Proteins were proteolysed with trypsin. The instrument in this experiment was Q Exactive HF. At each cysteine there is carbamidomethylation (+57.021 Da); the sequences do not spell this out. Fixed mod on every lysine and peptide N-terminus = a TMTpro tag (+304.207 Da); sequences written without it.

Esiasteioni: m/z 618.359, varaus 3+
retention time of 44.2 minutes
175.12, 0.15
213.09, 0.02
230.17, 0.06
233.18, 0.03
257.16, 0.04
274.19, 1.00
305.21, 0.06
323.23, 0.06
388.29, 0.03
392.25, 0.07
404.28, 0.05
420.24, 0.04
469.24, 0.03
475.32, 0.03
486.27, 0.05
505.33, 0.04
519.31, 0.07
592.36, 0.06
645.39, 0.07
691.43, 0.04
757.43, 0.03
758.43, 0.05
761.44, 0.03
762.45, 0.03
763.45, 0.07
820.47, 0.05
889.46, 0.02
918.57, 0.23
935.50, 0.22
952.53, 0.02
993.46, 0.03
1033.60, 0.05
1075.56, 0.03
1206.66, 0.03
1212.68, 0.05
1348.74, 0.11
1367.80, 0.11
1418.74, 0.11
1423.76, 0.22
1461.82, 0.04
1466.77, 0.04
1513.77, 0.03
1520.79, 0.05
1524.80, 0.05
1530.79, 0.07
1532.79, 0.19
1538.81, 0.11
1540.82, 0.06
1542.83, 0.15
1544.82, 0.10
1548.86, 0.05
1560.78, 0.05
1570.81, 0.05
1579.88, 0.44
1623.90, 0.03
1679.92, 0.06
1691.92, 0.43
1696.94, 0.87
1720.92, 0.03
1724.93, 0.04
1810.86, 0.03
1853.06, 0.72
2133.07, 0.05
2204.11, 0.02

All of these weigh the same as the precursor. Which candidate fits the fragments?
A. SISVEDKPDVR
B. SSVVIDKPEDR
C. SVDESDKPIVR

The peptide is SISVEDKPDVR (A).

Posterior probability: 99%
Annotation: 175.12 y1; 274.19 y2; 486.27 y4; 918.57 y5; 1033.60 y6; 1348.74 y9; 1461.82 y10; 392.25 b1; 505.33 b2; 592.36 b3; 691.43 b4; 820.47 b5; 935.50 b6; 1367.80 b7; 1579.88 b9; 257.16 y2-NH3; 469.24 y4-NH3; 1853.06 precursor; 645.39 int. DKP; 305.21 intact tag